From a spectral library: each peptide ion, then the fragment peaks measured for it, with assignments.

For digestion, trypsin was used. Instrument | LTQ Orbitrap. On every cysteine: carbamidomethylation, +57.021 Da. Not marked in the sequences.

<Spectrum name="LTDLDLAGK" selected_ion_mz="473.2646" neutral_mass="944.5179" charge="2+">
<data>
  <Peak MZ="129.102" intensity="17" annotation="y1-H2O"/>
  <Peak MZ="130.085" intensity="7" annotation="y1-NH3"/>
  <Peak MZ="136.075" intensity="9"/>
  <Peak MZ="142.123" intensity="18"/>
  <Peak MZ="147.113" intensity="17" annotation="y1"/>
  <Peak MZ="152.106" intensity="8"/>
  <Peak MZ="171.113" intensity="23"/>
  <Peak MZ="173.128" intensity="56"/>
  <Peak MZ="175.119" intensity="18"/>
  <Peak MZ="187.144" intensity="33" annotation="a2"/>
  <Peak MZ="197.127" intensity="10" annotation="b2-H2O"/>
  <Peak MZ="199.108" intensity="14"/>
  <Peak MZ="199.178" intensity="12"/>
  <Peak MZ="201.124" intensity="23"/>
  <Peak MZ="204.133" intensity="22" annotation="y2"/>
  <Peak MZ="215.140" intensity="15" annotation="b2"/>
  <Peak MZ="229.120" intensity="12"/>
  <Peak MZ="244.166" intensity="12"/>
  <Peak MZ="260.196" intensity="10"/>
  <Peak MZ="275.172" intensity="30" annotation="y3"/>
  <Peak MZ="312.155" intensity="9" annotation="b3-H2O"/>
  <Peak MZ="344.141" intensity="29"/>
  <Peak MZ="373.201" intensity="35"/>
  <Peak MZ="384.148" intensity="11"/>
  <Peak MZ="388.256" intensity="21" annotation="y4"/>
  <Peak MZ="402.216" intensity="14"/>
  <Peak MZ="419.243" intensity="18"/>
  <Peak MZ="445.194" intensity="13" annotation="internal-TDLD"/>
  <Peak MZ="455.179" intensity="16"/>
  <Peak MZ="456.213" intensity="10"/>
  <Peak MZ="457.230" intensity="11" annotation="internal-DLDL"/>
  <Peak MZ="503.284" intensity="19" annotation="y5"/>
  <Peak MZ="547.299" intensity="76"/>
  <Peak MZ="616.371" intensity="21" annotation="y6"/>
  <Peak MZ="648.344" intensity="100"/>
  <Peak MZ="658.332" intensity="19"/>
  <Peak MZ="731.393" intensity="56" annotation="y7"/>
  <Peak MZ="745.401" intensity="65"/>
  <Peak MZ="832.440" intensity="52" annotation="y8"/>
  <Peak MZ="834.424" intensity="7"/>
</data>
</Spectrum>
Conf.: firm

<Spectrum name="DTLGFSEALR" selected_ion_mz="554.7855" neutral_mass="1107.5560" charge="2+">
<data>
  <Peak MZ="120.081" intensity="15" annotation="imm. F"/>
  <Peak MZ="129.102" intensity="9"/>
  <Peak MZ="144.064" intensity="8"/>
  <Peak MZ="147.113" intensity="9"/>
  <Peak MZ="175.119" intensity="12" annotation="y1"/>
  <Peak MZ="183.148" intensity="24"/>
  <Peak MZ="187.108" intensity="10"/>
  <Peak MZ="189.087" intensity="15" annotation="a2"/>
  <Peak MZ="199.071" intensity="12" annotation="b2-H2O"/>
  <Peak MZ="201.124" intensity="9"/>
  <Peak MZ="211.143" intensity="14"/>
  <Peak MZ="216.096" intensity="10"/>
  <Peak MZ="217.081" intensity="19" annotation="b2"/>
  <Peak MZ="219.148" intensity="7"/>
  <Peak MZ="227.102" intensity="9"/>
  <Peak MZ="229.118" intensity="18"/>
  <Peak MZ="294.143" intensity="12"/>
  <Peak MZ="312.154" intensity="32" annotation="b3-H2O"/>
  <Peak MZ="314.083" intensity="7"/>
  <Peak MZ="326.167" intensity="8"/>
  <Peak MZ="340.148" intensity="48"/>
  <Peak MZ="357.252" intensity="16"/>
  <Peak MZ="359.239" intensity="11" annotation="y3"/>
  <Peak MZ="391.163" intensity="13"/>
  <Peak MZ="409.170" intensity="45"/>
  <Peak MZ="427.177" intensity="6"/>
  <Peak MZ="455.176" intensity="29"/>
  <Peak MZ="488.286" intensity="6" annotation="y4"/>
  <Peak MZ="501.301" intensity="15"/>
  <Peak MZ="536.232" intensity="8"/>
  <Peak MZ="575.318" intensity="30" annotation="y5"/>
  <Peak MZ="612.380" intensity="15"/>
  <Peak MZ="648.365" intensity="21"/>
  <Peak MZ="722.389" intensity="28" annotation="y6"/>
  <Peak MZ="747.394" intensity="7"/>
  <Peak MZ="779.404" intensity="100" annotation="y7"/>
  <Peak MZ="892.496" intensity="22" annotation="y8"/>
  <Peak MZ="893.484" intensity="8"/>
  <Peak MZ="894.480" intensity="9"/>
  <Peak MZ="973.457" intensity="7"/>
</data>
</Spectrum>
Conf.: firm

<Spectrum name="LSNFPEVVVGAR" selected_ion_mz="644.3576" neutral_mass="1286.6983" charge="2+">
<data>
  <Peak MZ="120.081" intensity="5" annotation="imm. F"/>
  <Peak MZ="129.102" intensity="10"/>
  <Peak MZ="136.076" intensity="5"/>
  <Peak MZ="183.113" intensity="6" annotation="b2-H2O"/>
  <Peak MZ="201.123" intensity="58" annotation="b2"/>
  <Peak MZ="229.118" intensity="10" annotation="internal-EV"/>
  <Peak MZ="234.124" intensity="6"/>
  <Peak MZ="240.097" intensity="9"/>
  <Peak MZ="294.147" intensity="11"/>
  <Peak MZ="297.122" intensity="14"/>
  <Peak MZ="315.167" intensity="11" annotation="b3"/>
  <Peak MZ="350.180" intensity="5"/>
  <Peak MZ="368.194" intensity="30"/>
  <Peak MZ="396.185" intensity="20"/>
  <Peak MZ="413.744" intensity="9" annotation="y8++"/>
  <Peak MZ="431.212" intensity="6"/>
  <Peak MZ="434.246" intensity="7"/>
  <Peak MZ="499.246" intensity="5"/>
  <Peak MZ="501.315" intensity="5" annotation="y5"/>
  <Peak MZ="567.329" intensity="8"/>
  <Peak MZ="570.309" intensity="7"/>
  <Peak MZ="598.336" intensity="6"/>
  <Peak MZ="600.385" intensity="6" annotation="y6"/>
  <Peak MZ="626.256" intensity="5"/>
  <Peak MZ="631.318" intensity="10"/>
  <Peak MZ="685.331" intensity="7"/>
  <Peak MZ="714.398" intensity="13"/>
  <Peak MZ="722.371" intensity="15"/>
  <Peak MZ="729.422" intensity="9" annotation="y7"/>
  <Peak MZ="778.389" intensity="13"/>
  <Peak MZ="786.359" intensity="21"/>
  <Peak MZ="787.379" intensity="10"/>
  <Peak MZ="789.367" intensity="6"/>
  <Peak MZ="826.476" intensity="100" annotation="y8"/>
  <Peak MZ="828.465" intensity="9"/>
  <Peak MZ="891.485" intensity="9"/>
  <Peak MZ="892.452" intensity="6"/>
  <Peak MZ="973.549" intensity="14" annotation="y9"/>
  <Peak MZ="1087.629" intensity="6"/>
  <Peak MZ="1185.672" intensity="5"/>
</data>
</Spectrum>
Conf.: firm